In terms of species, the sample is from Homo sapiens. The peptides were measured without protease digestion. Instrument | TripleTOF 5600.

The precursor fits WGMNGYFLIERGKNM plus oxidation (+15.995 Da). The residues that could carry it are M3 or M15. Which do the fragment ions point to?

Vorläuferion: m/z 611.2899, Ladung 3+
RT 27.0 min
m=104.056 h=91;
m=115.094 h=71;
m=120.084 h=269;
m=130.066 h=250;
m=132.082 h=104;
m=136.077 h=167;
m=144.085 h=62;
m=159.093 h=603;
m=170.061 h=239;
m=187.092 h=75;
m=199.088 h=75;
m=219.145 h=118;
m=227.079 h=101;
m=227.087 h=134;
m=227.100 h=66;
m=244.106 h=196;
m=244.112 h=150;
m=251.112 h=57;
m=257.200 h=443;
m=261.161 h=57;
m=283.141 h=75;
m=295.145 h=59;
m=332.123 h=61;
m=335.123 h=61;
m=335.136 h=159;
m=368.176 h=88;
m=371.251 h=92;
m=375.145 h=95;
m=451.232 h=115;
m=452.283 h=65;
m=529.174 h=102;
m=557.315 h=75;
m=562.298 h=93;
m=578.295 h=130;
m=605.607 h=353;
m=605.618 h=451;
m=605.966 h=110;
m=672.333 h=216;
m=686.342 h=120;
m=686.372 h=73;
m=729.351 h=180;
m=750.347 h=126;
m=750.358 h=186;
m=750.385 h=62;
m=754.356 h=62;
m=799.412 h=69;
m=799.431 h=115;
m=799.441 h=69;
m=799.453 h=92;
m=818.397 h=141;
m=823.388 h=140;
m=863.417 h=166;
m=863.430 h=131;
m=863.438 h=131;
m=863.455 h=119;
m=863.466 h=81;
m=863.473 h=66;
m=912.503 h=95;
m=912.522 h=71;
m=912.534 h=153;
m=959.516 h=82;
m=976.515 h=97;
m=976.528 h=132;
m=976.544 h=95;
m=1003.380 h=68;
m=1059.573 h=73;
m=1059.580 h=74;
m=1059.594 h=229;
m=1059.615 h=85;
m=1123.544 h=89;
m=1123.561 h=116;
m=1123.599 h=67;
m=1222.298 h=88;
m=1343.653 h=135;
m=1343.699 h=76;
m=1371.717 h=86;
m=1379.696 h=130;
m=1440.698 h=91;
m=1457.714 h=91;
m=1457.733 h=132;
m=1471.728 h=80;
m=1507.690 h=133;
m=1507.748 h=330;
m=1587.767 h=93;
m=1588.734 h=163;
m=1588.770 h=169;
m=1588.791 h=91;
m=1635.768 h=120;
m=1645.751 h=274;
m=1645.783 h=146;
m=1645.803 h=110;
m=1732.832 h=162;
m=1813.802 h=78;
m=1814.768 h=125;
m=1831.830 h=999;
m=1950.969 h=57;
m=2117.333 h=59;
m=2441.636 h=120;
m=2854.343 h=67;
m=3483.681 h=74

Modification site M15, peptide WGMNGYFLIERGKNM(ox). The signal assigned to y11 2+ at 672.333, y12 2+ at 729.351 and y6 at 750.358 is compatible with M15 and not with M3.

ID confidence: confident, 99%
Interpreted peaks: {"Imm-Y": 136.077, "Imm-W": 159.093, "b2": 244.106, "internal NGY": 335.136, "b3": 375.145, "y5-CH4SO": 557.315, "y9 2+": 562.298, "parent-NH3 3+": 605.618, "y11 2+": 672.333, "y12 2+": 729.351, "y6": 750.358, "y7-CH4SO": 799.441, "y14 2+": 823.388, "y7": 863.438, "y8-CH4SO": 912.522, "y8-NH3": 959.516, "y8": 976.528, "y9-CH4SO": 1059.594, "y9": 1123.599, "y11": 1343.699, "y12-NH3": 1440.698, "y12": 1457.714, "y13": 1588.770, "y14": 1645.783}